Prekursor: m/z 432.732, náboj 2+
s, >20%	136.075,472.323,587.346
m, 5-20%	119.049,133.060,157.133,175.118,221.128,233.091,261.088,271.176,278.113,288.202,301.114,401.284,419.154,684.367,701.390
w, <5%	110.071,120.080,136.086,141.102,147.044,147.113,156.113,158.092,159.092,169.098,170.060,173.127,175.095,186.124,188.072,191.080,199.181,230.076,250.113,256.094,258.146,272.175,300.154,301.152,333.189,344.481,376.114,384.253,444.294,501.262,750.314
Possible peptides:
1. YNDAIIR (prob. 0.99)
Elemental formula: C38H61N11O12
Calculated mass: 863.4501 Da
Intensity explained: 66%
Backbone bonds with an ion: 6 of 6
What each peak is:
| m/z | ion |
|---|---|
| 175.118 | y1 |
| 288.202 | y2 |
| 401.284 | y3 |
| 472.323 | y4 |
| 587.346 | y5 |
| 701.390 | y6 |
| 278.113 | b2 |
| 158.092 | y1-NH3 |
| 271.176 | y2-NH3 |
| 384.253 | y3-NH3 |
| 684.367 | y6-NH3 |
| 261.088 | b2-NH3 |
| 376.114 | b3-NH3 |
| 250.113 | a2 |
| 230.076 | int(ND) |
| 300.154 | int(DAI) |
| 301.114 | int(NDA) |
| 136.075 | Y immonium |

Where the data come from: enzyme=trypsin. Note that the data were acquired on Q Exactive with HCD fragmentation.